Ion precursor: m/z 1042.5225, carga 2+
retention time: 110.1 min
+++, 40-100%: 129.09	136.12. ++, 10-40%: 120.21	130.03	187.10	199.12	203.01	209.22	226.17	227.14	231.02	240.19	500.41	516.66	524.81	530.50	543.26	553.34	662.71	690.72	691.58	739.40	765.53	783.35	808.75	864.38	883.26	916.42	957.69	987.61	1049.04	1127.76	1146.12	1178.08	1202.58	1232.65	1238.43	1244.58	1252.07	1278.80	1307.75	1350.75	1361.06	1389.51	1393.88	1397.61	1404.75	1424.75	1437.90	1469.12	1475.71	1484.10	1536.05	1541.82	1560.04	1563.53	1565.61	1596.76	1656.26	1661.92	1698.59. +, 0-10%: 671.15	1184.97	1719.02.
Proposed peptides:
  MAILNFDEYALNKEGIDK (probable, 90%)
PTMs: none | Calculated monoisotopic mass: 2083.0296 Da | Cleavages seen: 3 of 17 | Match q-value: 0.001 | Observed mass: 2083.030 Da
Fragment assignments:
120.21	immonium F
129.09	y1-H2O
136.12	immonium Y
203.01	b2
543.26	b5
916.42	y8 or b8-H2O
987.61	y9
1541.82	y13

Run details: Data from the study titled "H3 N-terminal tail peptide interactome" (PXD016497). Sampled organism(s): Xenopus laevis. Experimental condition: material: egg extract; extract: biotinylated H3.3 N-terminal tail peptide pull-down, streptavidin beads. Proteins were digested with trypsin. Peptides were fragmented with HCD and the spectra were recorded on Orbitrap Fusion. Expect fragment mass errors of up to 0.5 m/z.